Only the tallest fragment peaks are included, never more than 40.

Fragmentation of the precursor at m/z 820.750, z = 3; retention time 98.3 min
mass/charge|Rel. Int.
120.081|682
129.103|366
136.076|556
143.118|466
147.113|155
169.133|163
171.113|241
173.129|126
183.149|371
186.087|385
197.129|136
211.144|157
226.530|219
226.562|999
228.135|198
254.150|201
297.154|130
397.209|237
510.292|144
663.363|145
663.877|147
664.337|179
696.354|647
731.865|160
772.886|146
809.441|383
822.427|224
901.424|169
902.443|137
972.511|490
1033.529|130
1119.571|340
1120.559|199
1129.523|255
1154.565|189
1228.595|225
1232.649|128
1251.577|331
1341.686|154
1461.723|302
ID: ANLDTEKEPMVLFYLGEISYK (confidence 99%)
Modified residues: none | Intensity explained: 58% | Bond coverage: 11 of 20 | From protein: DUF2225 domain-containing protein (Ferpe_2042, H9UEZ6) | Protein positions: 163-183
Fragment annotation:
147.113  y1
397.209  y3
510.292  y4
696.354  y6
809.441  y7
972.511  y8
1119.571  y9
1232.649  y10
186.087  b2
901.424  b8
1129.523  b10
1228.595  b11
1341.686  b12
129.103  y1-H2O
902.443  b16-H2O^2+
143.118  int. LG-CO
171.113  int. LG
228.135  int. NL
120.081  imm. F
136.076  imm. Y

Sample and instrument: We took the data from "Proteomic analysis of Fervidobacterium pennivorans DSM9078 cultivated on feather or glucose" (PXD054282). The sample analysed here came from Fervidobacterium pennivorans DSM 9078. Experimental condition: strain: DSM 9078; genome: CP003260. Digest: trypsin. Acquisition instrument: Orbitrap Exploris 480.